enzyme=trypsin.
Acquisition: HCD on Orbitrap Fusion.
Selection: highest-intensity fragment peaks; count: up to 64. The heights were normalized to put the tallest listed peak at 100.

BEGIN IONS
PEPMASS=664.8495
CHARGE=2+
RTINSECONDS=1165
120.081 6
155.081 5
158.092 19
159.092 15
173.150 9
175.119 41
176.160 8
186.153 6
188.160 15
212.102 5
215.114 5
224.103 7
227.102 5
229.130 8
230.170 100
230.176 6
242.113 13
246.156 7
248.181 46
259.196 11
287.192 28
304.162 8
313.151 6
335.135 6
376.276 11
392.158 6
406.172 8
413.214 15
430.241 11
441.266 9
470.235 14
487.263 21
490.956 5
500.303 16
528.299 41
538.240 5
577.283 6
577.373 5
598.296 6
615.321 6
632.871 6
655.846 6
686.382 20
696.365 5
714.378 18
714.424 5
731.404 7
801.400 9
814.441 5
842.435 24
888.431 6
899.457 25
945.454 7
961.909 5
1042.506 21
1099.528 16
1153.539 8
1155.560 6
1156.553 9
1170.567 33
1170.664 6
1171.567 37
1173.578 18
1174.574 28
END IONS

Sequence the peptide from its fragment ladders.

The precursor sits at m/z 664.8495 with charge 2+, so the neutral mass is 1327.684 Da.

y series (read from the C-terminus; start 19.018, water plus a proton):
y1 175.119: +156.101 = R
y2 246.156: +71.037 = A
y4 430.241: +184.085 = a mass that would fit P + S
y5 487.263: +57.022 = G
y6 615.321: +128.058 = Q
y7 801.400: +186.079 = W
y8 888.431: +87.031 = S
y9 945.454: +57.023 = G
y10 1042.506: +97.052 = P
Gap from the last y ion to MH+: 286.19 = G with the terminal +229.16

b series read N-terminus first; origin at a proton (1.007):
b1 287.192: +286.185 = G with the terminal +229.16
b3 441.266: +154.074 = a mass that would fit G + P
b4 528.299: +87.033 = S
b5 714.378: +186.079 = W
b6 842.435: +128.057 = Q
b7 899.457: +57.022 = G

Together the steps give (tmt)-GPGSWQG(184.085 Da)AR, with each open stretch written as its mass.

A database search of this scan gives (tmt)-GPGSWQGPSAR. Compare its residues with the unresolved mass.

- PS: calculated 184.085, observed 184.085
The peptide's calculated mass is 1327.684 Da.

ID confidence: high
Assignments: 175.119 [y1 +R] | 246.156 [y2 +A] | 430.241 [y4 +PS] | 487.263 [y5 +G] | 615.321 [y6 +Q] | 801.400 [y7 +W] | 888.431 [y8 +S] | 945.454 [y9 +G] | 1042.506 [y10 +P] | 287.192 [b1 +(tmt)-G] | 441.266 [b3 +PG] | 528.299 [b4 +S] | 714.378 [b5 +W] | 842.435 [b6 +Q] | 899.457 [b7 +G] | 158.092 [y1-NH3] | 229.130 [y2-NH3] | 413.214 [y4-NH3] | 470.235 [y5-NH3] | 598.296 [y6-NH3] | 696.365 [b5-H2O] | 259.196 [a1] | 500.303 [a4] | 686.382 [a5] | 814.441 [a6] | 655.846 [precursor-H2O++] | 155.081 [PG internal] | 224.103 [PGS-H2O internal] | 242.113 [PGS internal] | 313.151 [GPSA internal] | 159.092 [Imm-W] | 230.170 [cleaved tag]